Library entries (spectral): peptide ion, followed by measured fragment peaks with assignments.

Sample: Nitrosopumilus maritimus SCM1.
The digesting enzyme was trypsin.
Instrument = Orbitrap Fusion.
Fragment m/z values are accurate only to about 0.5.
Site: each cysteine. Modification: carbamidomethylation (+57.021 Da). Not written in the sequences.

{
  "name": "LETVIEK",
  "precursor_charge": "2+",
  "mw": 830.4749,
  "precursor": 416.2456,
  "mzs": [102.1, 120.1, 129.1, 130.1, 136.1, 147.2, 173.2, 175.2, 201.1, 211.2, 215.2, 231.1, 235.2, 240.2, 243.2, 244.2, 246.2, 258.2, 276.2, 284.7, 312.2, 325.3, 326.2, 330.2, 341.2, 358.2, 389.3, 390.3, 425.3, 488.4, 568.4, 569.4, 589.4, 590.4, 605.4, 700.5, 702.5, 703.5, 718.5, 719.4],
  "intensities": [19.6, 13.1, 47.6, 18.3, 91.5, 36.4, 17.2, 11.7, 30.1, 11.7, 100.0, 12.8, 41.1, 11.8, 52.3, 27.1, 17.6, 38.2, 38.6, 19.4, 21.5, 24.7, 11.4, 14.2, 12.1, 16.7, 49.2, 13.2, 11.5, 17.0, 50.0, 20.6, 84.7, 28.2, 12.3, 21.2, 28.6, 17.8, 43.9, 20.5],
  "ann": ["", "", "y1-H2O", "", "", "y1", "", "", "", "", "a2", "", "", "", "b2", "", "", "y2-H2O", "y2", "", "", "", "", "", "", "", "y3", "y3 M+1", "b4-H2O", "y4", "", "", "y5", "y5 M+1", "", "y6-H2O", "", "", "y6", "y6 M+1"]
}
Confidence: 0.99